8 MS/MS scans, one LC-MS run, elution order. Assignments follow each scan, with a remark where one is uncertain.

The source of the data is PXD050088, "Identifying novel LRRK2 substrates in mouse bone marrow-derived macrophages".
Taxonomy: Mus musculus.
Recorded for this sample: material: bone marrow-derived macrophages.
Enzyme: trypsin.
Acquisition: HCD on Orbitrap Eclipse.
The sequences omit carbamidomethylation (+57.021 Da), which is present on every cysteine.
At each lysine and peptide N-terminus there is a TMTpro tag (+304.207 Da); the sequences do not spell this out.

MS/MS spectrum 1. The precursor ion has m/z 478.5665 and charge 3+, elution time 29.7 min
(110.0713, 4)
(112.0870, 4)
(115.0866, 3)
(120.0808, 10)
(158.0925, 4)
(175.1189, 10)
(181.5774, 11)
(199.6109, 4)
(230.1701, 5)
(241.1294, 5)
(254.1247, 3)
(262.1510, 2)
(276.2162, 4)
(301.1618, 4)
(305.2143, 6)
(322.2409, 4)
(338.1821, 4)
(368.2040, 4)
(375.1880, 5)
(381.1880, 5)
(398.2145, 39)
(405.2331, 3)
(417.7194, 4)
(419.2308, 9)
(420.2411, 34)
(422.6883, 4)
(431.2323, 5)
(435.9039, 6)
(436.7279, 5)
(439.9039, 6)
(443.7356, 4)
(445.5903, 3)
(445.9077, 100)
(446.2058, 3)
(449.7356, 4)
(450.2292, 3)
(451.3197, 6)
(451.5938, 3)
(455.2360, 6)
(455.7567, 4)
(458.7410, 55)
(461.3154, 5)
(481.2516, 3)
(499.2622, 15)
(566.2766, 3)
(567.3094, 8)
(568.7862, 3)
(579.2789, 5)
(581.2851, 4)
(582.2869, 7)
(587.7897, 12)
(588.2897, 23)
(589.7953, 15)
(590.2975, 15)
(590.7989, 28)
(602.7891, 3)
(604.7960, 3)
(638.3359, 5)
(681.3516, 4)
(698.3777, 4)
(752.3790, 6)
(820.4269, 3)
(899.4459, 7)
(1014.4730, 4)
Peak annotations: 175.1189 [y1 +R], 420.2411 [b1 +D], 567.3094 [b2 +F], 681.3516 [b3 +N], 419.2308 [b4^2 +R], 158.0925 [y1-17], 301.1618 [y3-98], 398.2145 [y4-98], 199.6109 [y4-98^2], 499.2622 [y5-98], 458.7410 [y8-98^2], 820.4269 [b4-17], 445.9077 [precursor-98^3], 112.0870 [imm R-17], 120.0808 [imm F], 305.2143 [intact tag]
ID: DFNRTPGS(ph)R
P(correct): 95%
Other possibilities: none
Elemental formula: C51[13C]7H94N17[15N]2O21P; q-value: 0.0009; Neutral mass: 1432.678 Da; Order taken from the database: T5-S8

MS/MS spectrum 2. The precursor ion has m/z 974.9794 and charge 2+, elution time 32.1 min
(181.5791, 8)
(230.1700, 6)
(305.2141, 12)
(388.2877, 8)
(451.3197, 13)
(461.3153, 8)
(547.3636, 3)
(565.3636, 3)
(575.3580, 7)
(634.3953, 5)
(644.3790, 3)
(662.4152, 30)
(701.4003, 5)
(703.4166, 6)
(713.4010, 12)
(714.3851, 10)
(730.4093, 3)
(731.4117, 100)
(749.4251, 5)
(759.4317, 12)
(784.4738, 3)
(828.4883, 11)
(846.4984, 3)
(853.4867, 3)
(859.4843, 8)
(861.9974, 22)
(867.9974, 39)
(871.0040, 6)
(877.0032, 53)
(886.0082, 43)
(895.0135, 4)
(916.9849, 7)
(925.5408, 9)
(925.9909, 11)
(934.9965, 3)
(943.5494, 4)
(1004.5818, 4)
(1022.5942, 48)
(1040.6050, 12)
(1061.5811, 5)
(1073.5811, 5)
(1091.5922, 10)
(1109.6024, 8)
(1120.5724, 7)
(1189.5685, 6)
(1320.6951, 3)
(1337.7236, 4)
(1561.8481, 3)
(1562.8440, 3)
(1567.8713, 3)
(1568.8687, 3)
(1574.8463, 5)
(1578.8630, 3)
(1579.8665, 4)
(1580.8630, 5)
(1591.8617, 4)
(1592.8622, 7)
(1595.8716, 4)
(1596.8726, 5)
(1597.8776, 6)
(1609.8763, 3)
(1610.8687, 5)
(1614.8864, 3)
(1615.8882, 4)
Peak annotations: 451.3197 [y1 +K], 565.3636 [y2 +N], 662.4152 [y3 +P], 1120.5724 [y7], 461.3153 [b1 +R], 575.3580 [b2 +N], 828.4883 [y5-98], 925.5408 [y6-98], 1022.5942 [y7-98], 644.3790 [b3-18], 731.4117 [b4-98], 1189.5685 [b8-98], 547.3636 [a2], 634.3953 [a3], 925.9909 [precursor-98^2], 305.2141 [intact tag]
ID: RNSS(ph)PPPS(ph)PNK
P(correct): 85%
Other possibilities: RNS(ph)SPPPS(ph)PNK [5%]
Too few site-determining ions to place the modification firmly.
Elemental formula: C65[13C]14H133N19[15N]4O29P2; Neutral mass: 1947.944 Da; Order taken from the database: S3-S4, P5-S8

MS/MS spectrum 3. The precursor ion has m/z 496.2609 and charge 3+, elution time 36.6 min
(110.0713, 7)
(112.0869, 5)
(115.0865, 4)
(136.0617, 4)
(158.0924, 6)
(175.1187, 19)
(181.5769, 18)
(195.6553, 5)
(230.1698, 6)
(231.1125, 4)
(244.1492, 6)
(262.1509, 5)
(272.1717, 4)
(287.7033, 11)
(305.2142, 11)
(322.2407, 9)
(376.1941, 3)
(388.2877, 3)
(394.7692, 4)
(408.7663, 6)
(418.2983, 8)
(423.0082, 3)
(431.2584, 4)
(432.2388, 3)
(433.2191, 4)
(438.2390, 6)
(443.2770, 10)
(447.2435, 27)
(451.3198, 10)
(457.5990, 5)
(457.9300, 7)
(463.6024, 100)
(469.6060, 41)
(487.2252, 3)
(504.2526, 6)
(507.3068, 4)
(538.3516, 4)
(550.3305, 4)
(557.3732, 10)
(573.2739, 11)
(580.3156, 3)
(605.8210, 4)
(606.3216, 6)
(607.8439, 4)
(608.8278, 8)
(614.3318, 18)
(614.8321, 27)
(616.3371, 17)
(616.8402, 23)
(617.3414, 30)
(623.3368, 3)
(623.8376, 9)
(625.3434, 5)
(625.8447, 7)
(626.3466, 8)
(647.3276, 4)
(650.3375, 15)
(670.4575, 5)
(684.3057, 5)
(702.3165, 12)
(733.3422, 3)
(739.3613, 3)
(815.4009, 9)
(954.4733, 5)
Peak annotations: 175.1187 [y1 +R], 262.1509 [y2 +S], 376.1941 [y3 +N], 504.2526 [y4 +Q], 418.2983 [b1 +I], 287.7033 [b2^2 +R], 408.7663 [b4^2 +IE], 158.0924 [y1-17], 487.2252 [y4-17], 573.2739 [y5-98], 702.3165 [y6-98], 815.4009 [y7-98], 557.3732 [b2-17], 670.4575 [b3-17], 443.2770 [b5-98^2], 507.3068 [b6-98^2], 607.8439 [b8-98^2], 463.6024 [precursor-98^3], 112.0869 [imm R-17], 305.2142 [intact tag]
ID: IRIES(ph)QNSR
P(correct): 99%
Other possibilities: none
Elemental formula: C52[13C]7H105N18[15N]2O22P; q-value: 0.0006; Neutral mass: 1485.761 Da; Order taken from the database: I3-E4

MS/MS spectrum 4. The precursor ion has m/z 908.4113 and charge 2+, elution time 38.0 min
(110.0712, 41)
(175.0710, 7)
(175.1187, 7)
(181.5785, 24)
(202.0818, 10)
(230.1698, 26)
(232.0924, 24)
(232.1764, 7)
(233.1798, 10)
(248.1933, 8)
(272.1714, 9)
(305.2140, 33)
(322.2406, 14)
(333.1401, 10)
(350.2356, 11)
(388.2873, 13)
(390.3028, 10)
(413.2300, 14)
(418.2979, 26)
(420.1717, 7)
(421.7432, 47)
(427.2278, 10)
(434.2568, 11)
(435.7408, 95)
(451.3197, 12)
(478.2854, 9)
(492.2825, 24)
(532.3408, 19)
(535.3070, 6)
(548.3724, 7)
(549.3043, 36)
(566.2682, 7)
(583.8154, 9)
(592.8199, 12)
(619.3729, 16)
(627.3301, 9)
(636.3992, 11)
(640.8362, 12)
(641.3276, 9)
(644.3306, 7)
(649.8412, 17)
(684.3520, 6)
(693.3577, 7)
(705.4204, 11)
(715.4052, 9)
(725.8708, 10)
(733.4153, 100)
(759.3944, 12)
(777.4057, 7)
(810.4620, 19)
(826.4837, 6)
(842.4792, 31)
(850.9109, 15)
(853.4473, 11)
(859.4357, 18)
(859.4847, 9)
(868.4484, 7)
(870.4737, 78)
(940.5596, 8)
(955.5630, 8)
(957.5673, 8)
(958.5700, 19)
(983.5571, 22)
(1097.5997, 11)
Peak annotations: 418.2979 [b1 +I], 532.3408 [b2 +N], 619.3729 [b3 +S], 733.4153 [b4 +N], 870.4737 [b5 +H], 983.5571 [b6 +I], 1097.5997 [b7 +N], 549.3043 [b7^2], 592.8199 [b8^2 +S], 649.8412 [b9^2 +N], 693.3577 [b10^2 +S], 175.0710 [y2-98], 232.0924 [y3-98], 333.1401 [y4-98], 420.1717 [y5-98], 715.4052 [b4-18], 853.4473 [b5-17], 583.8154 [b8-18^2], 640.8362 [b9-18^2], 641.3276 [b9-17^2], 684.3520 [b10-18^2], 390.3028 [a1], 705.4204 [a4], 842.4792 [a5], 955.5630 [a6], 202.0818 [internal NS], 110.0712 [imm H], 305.2140 [intact tag]
ID: INSNHINSNSTGS(ph)S
P(correct): 55%
Other possibilities: INSNHINSNSTGSS(ph) [20%]; INSNHINSNST(ph)GSS [10%]; INSNHINSNS(ph)TGSS [5%]
Too few site-determining ions to place the modification firmly.
Neutral mass: 1814.808 Da

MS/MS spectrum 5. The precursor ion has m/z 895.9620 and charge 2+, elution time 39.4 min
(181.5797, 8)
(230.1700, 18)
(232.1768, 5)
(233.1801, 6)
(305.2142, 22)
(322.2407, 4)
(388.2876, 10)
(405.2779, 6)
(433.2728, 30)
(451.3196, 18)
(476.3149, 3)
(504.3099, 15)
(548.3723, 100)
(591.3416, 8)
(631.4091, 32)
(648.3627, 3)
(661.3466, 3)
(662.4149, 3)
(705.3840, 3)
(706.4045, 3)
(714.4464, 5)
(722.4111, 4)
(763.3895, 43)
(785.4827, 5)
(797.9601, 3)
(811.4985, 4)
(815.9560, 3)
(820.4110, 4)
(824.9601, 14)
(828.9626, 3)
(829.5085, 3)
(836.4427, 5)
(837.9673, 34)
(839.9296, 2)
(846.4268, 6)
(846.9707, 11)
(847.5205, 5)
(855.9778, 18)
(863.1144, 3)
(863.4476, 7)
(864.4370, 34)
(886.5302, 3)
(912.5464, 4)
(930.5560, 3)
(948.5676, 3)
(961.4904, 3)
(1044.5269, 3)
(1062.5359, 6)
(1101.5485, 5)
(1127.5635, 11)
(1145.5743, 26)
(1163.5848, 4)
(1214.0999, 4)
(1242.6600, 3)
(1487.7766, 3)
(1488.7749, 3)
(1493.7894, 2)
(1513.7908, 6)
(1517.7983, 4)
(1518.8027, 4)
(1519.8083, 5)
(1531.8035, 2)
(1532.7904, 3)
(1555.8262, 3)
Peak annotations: 451.3196 [y1 +K], 548.3723 [y2 +P], 433.2728 [b1 +Q], 504.3099 [b2 +A], 591.3416 [b3 +S], 648.3627 [b4 +G], 763.3895 [b5 +D], 864.4370 [b6 +T], 961.4904 [b7 +P], 1062.5359 [b8 +T], 631.4091 [y3-98], 829.5085 [y5-98], 930.5560 [y6-98], 846.4268 [b6-18], 1044.5269 [b8-18], 1145.5743 [b9-98], 405.2779 [a1], 476.3149 [a2], 836.4427 [a6], 846.9707 [precursor-98^2], 305.2142 [intact tag]
ID: QASGDTPTT(ph)PK
P(correct): 99%
Other possibilities: none
Elemental formula: C61[13C]14H126N15[15N]4O28P; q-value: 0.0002; Neutral mass: 1789.909 Da; Order taken from the database: none

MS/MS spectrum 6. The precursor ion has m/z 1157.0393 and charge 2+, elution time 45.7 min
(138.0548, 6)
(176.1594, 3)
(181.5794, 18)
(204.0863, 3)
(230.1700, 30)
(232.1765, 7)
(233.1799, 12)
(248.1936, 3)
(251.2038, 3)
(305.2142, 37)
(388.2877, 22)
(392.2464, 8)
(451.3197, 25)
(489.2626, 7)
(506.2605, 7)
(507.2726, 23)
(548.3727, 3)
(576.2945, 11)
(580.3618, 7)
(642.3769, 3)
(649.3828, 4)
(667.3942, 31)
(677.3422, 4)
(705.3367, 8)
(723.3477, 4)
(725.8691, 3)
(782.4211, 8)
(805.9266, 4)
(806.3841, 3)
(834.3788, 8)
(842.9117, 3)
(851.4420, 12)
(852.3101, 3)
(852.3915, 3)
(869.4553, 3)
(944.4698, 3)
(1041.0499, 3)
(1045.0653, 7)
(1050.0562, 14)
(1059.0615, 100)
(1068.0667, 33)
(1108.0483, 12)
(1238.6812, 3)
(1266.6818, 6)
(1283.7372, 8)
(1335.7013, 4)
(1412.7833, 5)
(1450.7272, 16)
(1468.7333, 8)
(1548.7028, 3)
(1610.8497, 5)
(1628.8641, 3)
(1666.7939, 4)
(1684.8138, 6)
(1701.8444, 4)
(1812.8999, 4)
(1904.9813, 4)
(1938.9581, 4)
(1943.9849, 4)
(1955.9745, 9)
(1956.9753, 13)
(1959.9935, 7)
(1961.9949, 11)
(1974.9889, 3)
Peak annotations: 451.3197 [y1 +K], 580.3618 [y2 +E], 667.3942 [y3 +S], 782.4211 [y4 +D], 392.2464 [b1 +S], 507.2726 [b2 +D], 649.3828 [y3-18], 851.4420 [y5-98], 1283.7372 [y6-98], 642.3769 [y6-98^2], 1412.7833 [y7-98], 489.2626 [b2-18], 576.2945 [b3-98], 705.3367 [b4-98], 834.3788 [b5-98], 1266.6818 [b6-98], 1548.7028 [b8-98], 1108.0483 [precursor-98^2], 305.2142 [intact tag]
ID: SDS(ph)EEKS(ph)DSEK
P(correct): 98%
Other possibilities: none
Elemental formula: C71[13C]21H154N16[15N]6O41P2; Neutral mass: 2312.064 Da; Order taken from the database: S3-S7

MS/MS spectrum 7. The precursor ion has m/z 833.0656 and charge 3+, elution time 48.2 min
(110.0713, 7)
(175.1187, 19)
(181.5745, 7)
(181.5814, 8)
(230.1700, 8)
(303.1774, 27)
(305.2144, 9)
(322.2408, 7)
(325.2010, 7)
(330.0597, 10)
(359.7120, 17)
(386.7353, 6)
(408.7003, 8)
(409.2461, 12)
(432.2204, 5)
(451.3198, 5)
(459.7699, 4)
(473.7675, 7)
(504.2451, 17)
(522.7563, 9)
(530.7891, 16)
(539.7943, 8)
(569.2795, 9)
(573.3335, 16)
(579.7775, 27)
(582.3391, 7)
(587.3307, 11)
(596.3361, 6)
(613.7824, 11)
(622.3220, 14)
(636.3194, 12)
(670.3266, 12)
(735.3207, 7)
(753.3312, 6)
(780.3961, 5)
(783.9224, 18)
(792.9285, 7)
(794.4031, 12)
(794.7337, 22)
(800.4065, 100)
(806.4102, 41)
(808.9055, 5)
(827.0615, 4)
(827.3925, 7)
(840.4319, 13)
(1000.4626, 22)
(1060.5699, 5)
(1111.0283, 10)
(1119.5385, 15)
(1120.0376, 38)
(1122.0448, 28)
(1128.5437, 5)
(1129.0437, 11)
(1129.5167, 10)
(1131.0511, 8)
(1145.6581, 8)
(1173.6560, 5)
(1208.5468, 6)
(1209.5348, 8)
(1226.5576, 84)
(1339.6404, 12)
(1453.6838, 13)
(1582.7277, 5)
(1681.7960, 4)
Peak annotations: 175.1187 [y1 +R], 303.1774 [y2 +Q], 432.2204 [y3 +E], 569.2795 [y4 +H], 670.3266 [y5 +T], 840.4319 [y7 +GI], 1000.4626 [y8 +C], 1226.5576 [y10 +PE], 613.7824 [y10^2], 1339.6404 [y11 +L], 1453.6838 [y12 +N], 1582.7277 [y13 +E], 1681.7960 [y14 +V], 325.2010 [b3^2 +STR], 408.7003 [b4^2 +S(ph)], 522.7563 [b6^2 +VE], 579.7775 [b7^2 +N], 636.3194 [b8^2 +L], 1208.5468 [y10-18], 1209.5348 [y10-17], 359.7120 [b4-98^2], 409.2461 [b5-98^2], 473.7675 [b6-98^2], 1060.5699 [b7-98], 530.7891 [b7-98^2], 1173.6560 [b8-98], 587.3307 [b8-98^2], 780.3961 [b11-98^2], 808.9055 [b12-98^2], 800.4065 [precursor-98^3], 827.0615 [precursor-18^3], 827.3925 [precursor-17^3], 110.0713 [imm H], 305.2144 [intact tag]
ID: STRS(ph)VENLPECGITHEQR
P(correct): 70%
Other possibilities: S(ph)TRSVENLPECGITHEQR [25%]
Too few site-determining ions to place the modification firmly.
Neutral mass: 2496.175 Da

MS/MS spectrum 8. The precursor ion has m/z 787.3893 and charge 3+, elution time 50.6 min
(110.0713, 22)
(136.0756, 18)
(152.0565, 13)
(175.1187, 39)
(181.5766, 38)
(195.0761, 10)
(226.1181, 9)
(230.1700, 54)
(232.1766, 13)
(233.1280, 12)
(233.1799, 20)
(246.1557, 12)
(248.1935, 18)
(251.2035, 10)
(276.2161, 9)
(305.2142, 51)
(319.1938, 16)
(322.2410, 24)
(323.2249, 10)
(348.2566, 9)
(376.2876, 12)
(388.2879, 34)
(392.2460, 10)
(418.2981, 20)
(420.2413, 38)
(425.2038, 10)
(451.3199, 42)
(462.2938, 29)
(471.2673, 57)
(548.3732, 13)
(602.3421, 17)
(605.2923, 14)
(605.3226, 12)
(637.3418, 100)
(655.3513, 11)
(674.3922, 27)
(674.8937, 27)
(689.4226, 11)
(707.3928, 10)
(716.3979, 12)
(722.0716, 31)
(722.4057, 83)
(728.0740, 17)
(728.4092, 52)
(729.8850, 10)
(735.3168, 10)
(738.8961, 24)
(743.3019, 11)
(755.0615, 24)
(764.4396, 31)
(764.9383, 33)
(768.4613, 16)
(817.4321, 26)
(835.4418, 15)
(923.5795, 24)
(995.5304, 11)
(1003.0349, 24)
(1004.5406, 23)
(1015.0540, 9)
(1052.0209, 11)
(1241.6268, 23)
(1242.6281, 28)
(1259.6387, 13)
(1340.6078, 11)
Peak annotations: 175.1187 [y1 +R], 246.1557 [y2 +A], 471.2673 [y4 +PQ], 735.3168 [y6 +PS(ph)], 420.2413 [b1 +D], 923.5795 [b3 +AK], 462.2938 [b3^2], 674.3922 [b7^2], 637.3418 [y6-98], 764.4396 [b9-98^2], 392.2460 [a1], 425.2038 [internal PPTE], 305.2142 [intact tag], 674.8937 [b7^2 isotope], 764.9383 [b9-98^2 isotope]
ID: DAKPPTEPT(ph)PS(ph)PQAR
P(correct): 50%
Other possibilities: DAKPPT(ph)EPTPS(ph)PQAR [50%]
Too few site-determining ions to place the modification firmly.
Neutral mass: 2359.146 Da